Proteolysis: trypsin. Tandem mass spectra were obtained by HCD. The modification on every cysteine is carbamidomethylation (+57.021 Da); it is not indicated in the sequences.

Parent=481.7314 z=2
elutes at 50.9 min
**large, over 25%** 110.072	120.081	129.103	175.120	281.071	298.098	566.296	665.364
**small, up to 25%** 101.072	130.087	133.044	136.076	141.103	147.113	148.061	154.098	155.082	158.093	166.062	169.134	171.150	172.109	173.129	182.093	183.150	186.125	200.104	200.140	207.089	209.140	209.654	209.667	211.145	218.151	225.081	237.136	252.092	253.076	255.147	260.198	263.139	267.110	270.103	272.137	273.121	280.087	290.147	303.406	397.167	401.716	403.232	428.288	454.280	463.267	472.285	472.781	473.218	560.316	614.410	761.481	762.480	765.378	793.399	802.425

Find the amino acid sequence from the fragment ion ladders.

The precursor at m/z 481.7314 with charge 2+ has a neutral mass of 961.448 Da.

y ladder from the C-terminus, baseline water + proton = 19.018:
y1 175.120: +156.102 = R
y2 290.147: +115.027 = D
y3 403.232: +113.085 = L/I
y4 566.296: +163.064 = Y
y5 665.364: +99.068 = V
y6 802.425: +137.061 = H
Interval from the last y ion to the full peptide (MH+): 160.03 = C(+57.02)

b ladder from the N-terminus, baseline proton = 1.007:
b2 298.098: +297.091 = possibly C(+57.02) + H
b3 397.167: +99.069 = V

The spectrum is assigned to CHVYIDR, calculated mass 961.444 Da. Caveat: nothing in these steps tells L from I.

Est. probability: 99%
Peaks accounted for: [(175.120, "y(1)"), (290.147, "y(2)"), (403.232, "y(3)"), (566.296, "y(4)"), (665.364, "y(5)"), (802.425, "y(6)"), (401.716, "y(6)++"), (298.098, "b(2)"), (397.167, "b(3)"), (158.093, "y(1)-NH3"), (272.137, "y(2)-H2O"), (273.121, "y(2)-NH3"), (280.087, "b(2)-H2O"), (133.044, "a(1)"), (270.103, "a(2)"), (473.218, "prec-NH3++"), (209.140, "int HV-CO"), (237.136, "int HV"), (263.139, "int VY"), (110.072, "imm. H"), (136.076, "imm. Y")]